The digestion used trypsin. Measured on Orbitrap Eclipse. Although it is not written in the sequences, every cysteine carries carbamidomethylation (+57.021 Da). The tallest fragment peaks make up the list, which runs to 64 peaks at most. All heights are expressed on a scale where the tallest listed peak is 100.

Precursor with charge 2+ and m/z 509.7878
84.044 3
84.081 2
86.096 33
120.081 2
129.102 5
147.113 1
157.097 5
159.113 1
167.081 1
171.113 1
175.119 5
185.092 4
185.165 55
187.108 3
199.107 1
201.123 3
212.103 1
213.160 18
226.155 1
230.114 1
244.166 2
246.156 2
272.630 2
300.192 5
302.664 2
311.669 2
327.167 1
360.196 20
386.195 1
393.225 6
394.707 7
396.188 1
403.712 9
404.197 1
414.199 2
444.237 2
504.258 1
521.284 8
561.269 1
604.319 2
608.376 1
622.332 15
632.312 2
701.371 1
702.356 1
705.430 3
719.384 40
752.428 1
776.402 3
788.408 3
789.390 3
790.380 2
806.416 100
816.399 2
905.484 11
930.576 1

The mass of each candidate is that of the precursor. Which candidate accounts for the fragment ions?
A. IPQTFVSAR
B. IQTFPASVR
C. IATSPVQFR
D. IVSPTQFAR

The answer is D. The number of matched b and y ions is 3 for A, 2 for B, 2 for C and 13 for D.

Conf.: 99%
Peaks accounted for: imm. Q-NH3 (84.044); imm. L/I (86.096); imm. F (120.081); internal SP-CO (157.097); internal VS-CO (159.113); internal SP-H2O (167.081); internal PT-CO (171.113); y1 (175.119); internal SP (185.092); a2 (185.165); internal VS (187.108); internal PT (199.107); internal TQ-H2O (212.103); b2 (213.160); internal TQ (230.114); y2 (246.156); b3 (300.192); y5-H2O^2+ (302.664); y5^2+ (311.669); internal PTQ (327.167); y6^2+ (360.196); y3 (393.225); y7-H2O^2+ (394.707); y7^2+ (403.712); internal SPTQ (414.199); y8-H2O^2+ (444.237); y4-NH3 (504.258); y4 (521.284); y5-H2O (604.319); y5 (622.332); y6-H2O (701.371); y6-NH3 (702.356); y6 (719.384); y7-H2O (788.408); y7-NH3 (789.390); y7 (806.416); y8 (905.484)